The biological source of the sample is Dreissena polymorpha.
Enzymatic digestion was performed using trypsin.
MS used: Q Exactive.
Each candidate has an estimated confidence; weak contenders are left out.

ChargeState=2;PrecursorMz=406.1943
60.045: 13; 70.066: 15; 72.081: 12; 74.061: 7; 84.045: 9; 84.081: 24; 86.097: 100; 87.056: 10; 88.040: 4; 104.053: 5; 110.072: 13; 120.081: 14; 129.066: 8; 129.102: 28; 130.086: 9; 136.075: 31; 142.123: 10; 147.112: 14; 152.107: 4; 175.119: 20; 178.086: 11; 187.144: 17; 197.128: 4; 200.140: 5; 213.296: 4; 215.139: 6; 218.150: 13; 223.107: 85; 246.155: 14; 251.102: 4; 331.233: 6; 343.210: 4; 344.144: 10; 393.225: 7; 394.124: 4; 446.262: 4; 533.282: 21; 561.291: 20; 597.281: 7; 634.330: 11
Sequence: SYDDLAK
ID confidence: 0.99
Other contenders: -
Mods: none; Monoisotopic mass: 810.3759 Da; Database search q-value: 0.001; From protein: GOLD domain-containing protein (DPMN_086615, A0A9D4KQT4); Organism: Dreissena polymorpha; Measured neutral mass: 810.374 Da; Residues the ladder does not order: S1-Y2
Fragment ions: 60.045 (a1) | 84.081 (immonium K-NH3) | 86.097 (immonium L/I) | 88.040 (immonium D) | 129.102 (y1-H2O) | 130.086 (y1-NH3) | 136.075 (immonium Y) | 147.112 (y1) | 200.140 (y2-H2O) | 218.150 (y2) | 223.107 (a2) | 251.102 (b2) | 331.233 (y3) | 344.144 (int. DDL) | 394.124 (int. YDD) | 446.262 (y4) | 561.291 (y5)